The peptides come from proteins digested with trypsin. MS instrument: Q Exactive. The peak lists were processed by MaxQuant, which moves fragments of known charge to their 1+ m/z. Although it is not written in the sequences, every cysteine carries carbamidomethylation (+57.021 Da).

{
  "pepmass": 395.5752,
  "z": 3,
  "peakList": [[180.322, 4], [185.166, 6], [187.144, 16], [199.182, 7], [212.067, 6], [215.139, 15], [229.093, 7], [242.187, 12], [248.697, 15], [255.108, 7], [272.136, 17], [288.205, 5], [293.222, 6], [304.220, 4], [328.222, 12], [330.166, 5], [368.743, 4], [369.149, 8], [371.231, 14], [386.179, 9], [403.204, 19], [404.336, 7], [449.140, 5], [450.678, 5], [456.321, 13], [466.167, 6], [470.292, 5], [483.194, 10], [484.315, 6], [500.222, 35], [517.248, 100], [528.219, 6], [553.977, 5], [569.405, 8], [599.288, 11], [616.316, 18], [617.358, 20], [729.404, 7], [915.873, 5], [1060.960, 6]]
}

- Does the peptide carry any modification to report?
  No modification to report.

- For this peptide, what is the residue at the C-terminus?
  That is arginine (R).

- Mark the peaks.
  187.14 internal-TL-CO
215.14 internal-TL
229.09 internal-NN
242.19 b2
272.14 y2-NH3
328.22 internal-TLL
386.18 y3-NH3
403.20 y3
456.32 b4
500.22 y4-NH3
517.25 y4
569.41 b5
599.29 y5-NH3
616.32 y5
729.40 y6

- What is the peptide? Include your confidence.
  1. LKTLLVNNNR (prob. 99%)

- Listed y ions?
  y3, y4, y5 and y6.

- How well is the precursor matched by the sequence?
  We calculate m/z 395.5752, so the error is +0.1 ppm.

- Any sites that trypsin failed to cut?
  Yes: after K2 (1 in all).

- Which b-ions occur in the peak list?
  b2, b4 and b5.